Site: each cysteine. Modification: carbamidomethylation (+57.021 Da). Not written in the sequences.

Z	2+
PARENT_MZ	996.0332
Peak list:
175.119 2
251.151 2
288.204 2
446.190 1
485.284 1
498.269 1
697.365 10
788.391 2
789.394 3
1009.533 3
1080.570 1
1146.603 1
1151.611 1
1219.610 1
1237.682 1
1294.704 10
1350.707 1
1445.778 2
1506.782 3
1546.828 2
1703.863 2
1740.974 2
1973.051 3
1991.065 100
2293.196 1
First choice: AAVSRPDGPPAEALLEEIR
ID confidence: probable
Chemical formula: C86H143N25O29 | Calculated mass: 1990.0484 Da | Precursor mass error: +1.8 ppm | Matched intensity: 84% | Cleavages seen: 7 of 18 | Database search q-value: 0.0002 | Protein match: L-cysteine:1D-myo-inositol 2-amino-2-deoxy-alpha-D-glucopyranoside ligase (mshC, A0ABY3Z9M7) | Protein's organism: Streptomyces rimosus | Neutral mass: 1990.052 Da | Stretches of unproven order: A1-R5, P6-D7, P9-A13
Fragment assignments: 175.119 is y1, 288.204 is y2, 485.284 is b5, 697.365 is b7, 1219.610 is b13, 1237.682 is y11, 1294.704 is y12, 1445.778 is b15, 1506.782 is y14, 1703.863 is b17, 1991.065 is precursor

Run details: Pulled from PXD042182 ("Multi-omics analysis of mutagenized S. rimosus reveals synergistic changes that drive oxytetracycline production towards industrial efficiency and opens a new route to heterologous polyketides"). The analysed material came from Streptomyces rimosus subsp. rimosus. Protease: trypsin. Measurements were performed with Q Exactive HF as the instrument. These are deconvoluted peaks, so an ion of higher charge, the precursor included, can appear at its 1+ m/z.